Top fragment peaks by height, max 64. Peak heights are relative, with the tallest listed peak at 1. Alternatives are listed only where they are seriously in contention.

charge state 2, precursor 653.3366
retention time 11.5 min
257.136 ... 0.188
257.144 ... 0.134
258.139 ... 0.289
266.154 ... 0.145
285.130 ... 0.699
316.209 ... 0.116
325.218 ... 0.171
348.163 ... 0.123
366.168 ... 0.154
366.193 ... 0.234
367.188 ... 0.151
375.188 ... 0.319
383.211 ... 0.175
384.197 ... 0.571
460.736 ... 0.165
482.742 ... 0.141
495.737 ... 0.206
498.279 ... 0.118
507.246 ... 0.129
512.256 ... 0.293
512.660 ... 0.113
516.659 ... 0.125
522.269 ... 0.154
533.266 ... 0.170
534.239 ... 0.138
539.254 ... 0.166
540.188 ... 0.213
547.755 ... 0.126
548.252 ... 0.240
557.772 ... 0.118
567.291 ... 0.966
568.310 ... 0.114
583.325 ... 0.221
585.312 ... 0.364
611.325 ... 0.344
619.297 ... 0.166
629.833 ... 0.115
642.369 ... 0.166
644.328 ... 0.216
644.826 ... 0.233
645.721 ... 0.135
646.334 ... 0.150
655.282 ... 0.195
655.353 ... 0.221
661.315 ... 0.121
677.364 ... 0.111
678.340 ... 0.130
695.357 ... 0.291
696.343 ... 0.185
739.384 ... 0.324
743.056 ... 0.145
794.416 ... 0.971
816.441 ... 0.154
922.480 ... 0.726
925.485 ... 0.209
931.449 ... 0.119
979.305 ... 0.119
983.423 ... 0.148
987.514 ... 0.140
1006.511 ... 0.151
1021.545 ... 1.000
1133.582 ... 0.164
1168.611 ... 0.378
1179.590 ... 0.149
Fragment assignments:
257.136: a2
285.130: b2
366.193: b3-H2O
383.211: y3
384.197: b3
512.256: b4
557.772: b10-NH3²⁺
567.291: y5
611.325: b5
644.328: precursor-H2O²⁺
644.826: precursor-NH3²⁺
678.340: y6-NH3
695.357: y6
739.384: b6
794.416: y7
922.480: y8
1021.545: y9
1168.611: y10
Sequence: HFVQVQPSHAR
ID confidence: very strong, 99%
PTMs: none; Chemical formula: C58H88N20O15; Share of listed intensity explained: 51%; Backbone bonds with an ion: 7 of 10; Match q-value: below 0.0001; Measured neutral mass: 1304.659 Da; Peptide ends: one end was not made by the enzyme; Order taken from the database: P7-S8, H9-R11

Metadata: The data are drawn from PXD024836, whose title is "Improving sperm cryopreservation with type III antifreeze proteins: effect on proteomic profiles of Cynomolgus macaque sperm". The protein sample was treated with trypsin for digestion. Mass spectrometer used: timsTOF Pro.